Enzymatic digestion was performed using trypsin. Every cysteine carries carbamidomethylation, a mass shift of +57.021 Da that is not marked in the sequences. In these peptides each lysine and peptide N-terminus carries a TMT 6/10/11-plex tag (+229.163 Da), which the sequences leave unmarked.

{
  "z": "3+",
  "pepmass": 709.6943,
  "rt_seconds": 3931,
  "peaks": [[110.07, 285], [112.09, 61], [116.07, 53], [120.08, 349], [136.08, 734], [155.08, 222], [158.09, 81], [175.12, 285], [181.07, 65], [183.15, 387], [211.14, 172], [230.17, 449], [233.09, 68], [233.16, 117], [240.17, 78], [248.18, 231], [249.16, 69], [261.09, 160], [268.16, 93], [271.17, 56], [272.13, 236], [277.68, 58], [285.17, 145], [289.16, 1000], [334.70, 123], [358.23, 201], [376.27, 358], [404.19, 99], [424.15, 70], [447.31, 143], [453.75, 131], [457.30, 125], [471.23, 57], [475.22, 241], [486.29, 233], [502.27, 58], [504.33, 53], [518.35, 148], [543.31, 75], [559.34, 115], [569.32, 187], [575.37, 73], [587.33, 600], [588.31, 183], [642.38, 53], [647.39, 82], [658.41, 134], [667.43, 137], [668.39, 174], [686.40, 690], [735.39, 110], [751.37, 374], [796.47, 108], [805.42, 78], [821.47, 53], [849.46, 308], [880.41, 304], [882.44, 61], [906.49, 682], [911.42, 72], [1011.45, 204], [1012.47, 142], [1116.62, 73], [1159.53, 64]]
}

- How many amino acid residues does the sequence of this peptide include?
  The peptide is 16 residues long.

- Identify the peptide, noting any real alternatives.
  QQTVYGPLMEYIADNR
Posterior probability: 99%
Competing matches: none

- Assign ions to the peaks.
  112.09 immonium R-NH3 | 136.08 immonium Y | 155.08 internal GP | 158.09 y1-NH3 | 175.12 y1 | 183.15 internal PL-CO | 211.14 internal PL | 230.17 intact tag | 233.09 internal ME-CO | 261.09 internal ME | 268.16 internal GPL | 272.13 y2-NH3 | 289.16 y2 | 358.23 b1 | 404.19 y3 | 424.15 internal MEY | 471.23 internal PLME | 475.22 y4 | 486.29 b2 | 559.34 a3 | 569.32 b3-H2O | 587.33 b3 | 588.31 y5 | 658.41 a4 | 668.39 b4-H2O | 686.40 b4 | 751.37 y6 | 821.47 a5 | 849.46 b5 | 880.41 y7 | 906.49 b6 | 1011.45 y8 | 1116.62 b8

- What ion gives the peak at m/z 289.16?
  For m/z 289.16, the assignment is y2: the last 2 residues (NR), charge 1+.